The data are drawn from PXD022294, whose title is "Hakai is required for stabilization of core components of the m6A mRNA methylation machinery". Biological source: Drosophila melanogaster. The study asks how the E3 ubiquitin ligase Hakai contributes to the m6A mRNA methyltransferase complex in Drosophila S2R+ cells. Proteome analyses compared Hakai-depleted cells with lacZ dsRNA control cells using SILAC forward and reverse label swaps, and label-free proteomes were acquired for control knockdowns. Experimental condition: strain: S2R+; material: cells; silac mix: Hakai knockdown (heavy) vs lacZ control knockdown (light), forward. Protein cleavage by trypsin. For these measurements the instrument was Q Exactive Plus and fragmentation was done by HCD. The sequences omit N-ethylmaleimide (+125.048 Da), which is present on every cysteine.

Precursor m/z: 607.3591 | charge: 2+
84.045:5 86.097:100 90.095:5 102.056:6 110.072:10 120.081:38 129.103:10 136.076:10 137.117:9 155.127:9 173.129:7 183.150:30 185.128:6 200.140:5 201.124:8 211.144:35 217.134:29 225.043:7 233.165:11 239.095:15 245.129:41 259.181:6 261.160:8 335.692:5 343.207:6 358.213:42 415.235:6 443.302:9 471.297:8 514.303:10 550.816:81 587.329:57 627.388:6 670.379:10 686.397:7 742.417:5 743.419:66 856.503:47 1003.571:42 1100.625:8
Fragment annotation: 155.127: y1 +K[Label:13C(6)15N(2)] | 343.207: y3 +ST | 587.329: y5 +PF | 686.397: y6 +V | 743.419: y7 +G | 856.503: y8 +L | 1003.571: y9 +F | 1100.625: y10 +P | 550.816: y10^2 | 211.144: b2 +LP | 358.213: b3 +F | 471.297: b4 +L | 627.388: b6 +GV | 137.117: y1-H2O | 183.150: a2 | 443.302: a4 | 217.134: int(PF-CO) | 233.165: int(FL-CO) | 245.129: int(PF) | 261.160: int(FL) | 415.235: int(PFLG) | 514.303: int(PFLGV) | 86.097: Imm-L/I | 120.081: Imm-F
Sequence: LPFLGVPFSTK[Label:13C(6)15N(2)]
How sure: 99%
Modified residues: a heavy SILAC label on K11; Molecular formula: C54[13C]6H92N10[15N]2O14; Calculated mass: 1212.6998 Da; Precursor mass error: +3.2 ppm; Bonds covered: 8 of 10; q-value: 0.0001; From protein: LD38433p (Dmel\CG5112, Q9VBQ5); Organism: Drosophila melanogaster; Residues the ladder does not order: P7-F8, S9-T10